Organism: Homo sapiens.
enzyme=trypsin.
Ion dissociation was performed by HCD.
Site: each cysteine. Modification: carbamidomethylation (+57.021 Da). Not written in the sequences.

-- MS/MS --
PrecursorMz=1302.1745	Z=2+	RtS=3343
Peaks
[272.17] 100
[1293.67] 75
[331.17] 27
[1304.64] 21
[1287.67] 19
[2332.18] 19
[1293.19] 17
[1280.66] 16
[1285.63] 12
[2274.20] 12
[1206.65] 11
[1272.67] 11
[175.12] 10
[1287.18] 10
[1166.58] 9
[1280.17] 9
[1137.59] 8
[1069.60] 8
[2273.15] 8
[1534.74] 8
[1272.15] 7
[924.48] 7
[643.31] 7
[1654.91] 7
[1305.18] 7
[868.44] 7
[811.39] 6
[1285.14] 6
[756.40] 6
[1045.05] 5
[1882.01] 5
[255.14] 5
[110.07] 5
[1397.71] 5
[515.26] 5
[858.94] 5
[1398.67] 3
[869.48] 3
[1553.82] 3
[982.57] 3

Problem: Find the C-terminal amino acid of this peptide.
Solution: The residue is arginine (R).

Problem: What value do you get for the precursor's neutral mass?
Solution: In daltons, 2602.334, from (m/z − 1.00728) × 2.

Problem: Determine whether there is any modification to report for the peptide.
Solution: No modification to report.

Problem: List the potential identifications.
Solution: SSRPMYGAVTSFLHSLIIQNEPR [99%]

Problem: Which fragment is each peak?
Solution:
mz,ion
110.07,imm. H
175.12,y(1)
255.14,y(2)-17
272.17,y(2)
331.17,b(3)
515.26,y(4)
643.31,y(5)
756.40,y(6)
811.39,b(15)^2
858.94,b(16)-18^2
869.48,y(7)
924.48,b(17)^2
982.57,y(8)
1045.05,b(19)^2
1069.60,y(9)
1166.58,b(21)^2
1206.65,y(10)
1293.67,precursor-17^2
1534.74,b(14)
1553.82,y(13)
1654.91,y(14)
1882.01,y(17)
2273.15,y(20)
2332.18,b(21)

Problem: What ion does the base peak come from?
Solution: The peak at m/z 272.17 is y(2): the last 2 residues (PR), charge 1+.

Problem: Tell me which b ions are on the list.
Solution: b3, b14, b15, b17, b19 and b21.

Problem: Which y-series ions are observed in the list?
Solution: y1, y2, y4, y5, y6, y7, y8, y9, y10, y13, y14, y17 and y20.

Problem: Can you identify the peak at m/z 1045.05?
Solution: The peak at m/z 1045.05 is the ion b(19)^2, which here means the first 19 residues (SSRPMYGAVTSFLHSLIIQ), charge 2+.